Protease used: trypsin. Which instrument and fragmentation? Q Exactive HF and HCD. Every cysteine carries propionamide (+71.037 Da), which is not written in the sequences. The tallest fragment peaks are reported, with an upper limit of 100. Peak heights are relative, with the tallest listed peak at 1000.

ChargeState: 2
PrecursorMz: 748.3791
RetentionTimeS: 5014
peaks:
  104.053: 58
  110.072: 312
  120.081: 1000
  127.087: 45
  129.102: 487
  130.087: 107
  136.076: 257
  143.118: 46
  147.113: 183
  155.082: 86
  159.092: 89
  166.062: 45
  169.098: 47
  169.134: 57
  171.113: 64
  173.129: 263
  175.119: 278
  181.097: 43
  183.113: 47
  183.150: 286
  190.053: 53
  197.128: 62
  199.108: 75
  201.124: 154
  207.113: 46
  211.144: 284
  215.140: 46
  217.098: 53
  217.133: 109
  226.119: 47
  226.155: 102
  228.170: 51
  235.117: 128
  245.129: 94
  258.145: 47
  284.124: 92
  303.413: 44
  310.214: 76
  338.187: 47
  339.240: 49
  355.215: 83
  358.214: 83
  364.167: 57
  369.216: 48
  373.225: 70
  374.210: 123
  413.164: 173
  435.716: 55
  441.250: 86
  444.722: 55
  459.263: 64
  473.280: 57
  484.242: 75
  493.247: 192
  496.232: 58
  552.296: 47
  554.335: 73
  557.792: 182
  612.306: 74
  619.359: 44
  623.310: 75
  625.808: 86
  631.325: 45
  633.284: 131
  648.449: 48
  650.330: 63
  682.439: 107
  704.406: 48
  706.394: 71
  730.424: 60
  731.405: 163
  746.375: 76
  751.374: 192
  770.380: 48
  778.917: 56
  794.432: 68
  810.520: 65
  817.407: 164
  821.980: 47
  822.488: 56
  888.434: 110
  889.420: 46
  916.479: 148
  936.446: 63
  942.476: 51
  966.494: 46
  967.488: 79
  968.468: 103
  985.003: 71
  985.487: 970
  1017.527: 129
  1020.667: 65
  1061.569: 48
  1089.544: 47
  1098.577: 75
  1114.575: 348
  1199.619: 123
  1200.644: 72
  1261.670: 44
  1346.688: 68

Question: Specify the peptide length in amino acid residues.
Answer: 13 amino acid residues.

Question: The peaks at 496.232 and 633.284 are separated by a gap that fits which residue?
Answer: A gap of 137.052 fits histidine (H), residue mass 137.059.

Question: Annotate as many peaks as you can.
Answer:
147.113  y1 +K
496.232  y4 +SMM
633.284  y5 +H
746.375  y6 +L
817.407  y7 +A
916.479  y8 +V
1017.527  y9 +T
1114.575  y10 +P
557.792  y10^2
631.325  y11^2 +F
129.102  y1-H2O
130.087  y1-NH3
217.098  b2-H2O
364.167  b3-H2O
207.113  a2
369.216  int PTVA
619.359  int PTVALH
104.053  imm(M)
110.072  imm(H)
120.081  imm(F)

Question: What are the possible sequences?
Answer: FSFPTVALHSMMK - 0.99

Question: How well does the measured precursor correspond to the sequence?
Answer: Calc. m/z 748.3754, error +4.9 ppm.

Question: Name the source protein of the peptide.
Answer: Probable ATP-dependent RNA helicase DDX49 (DDX49, Q9Y6V7), residues 271 to 283.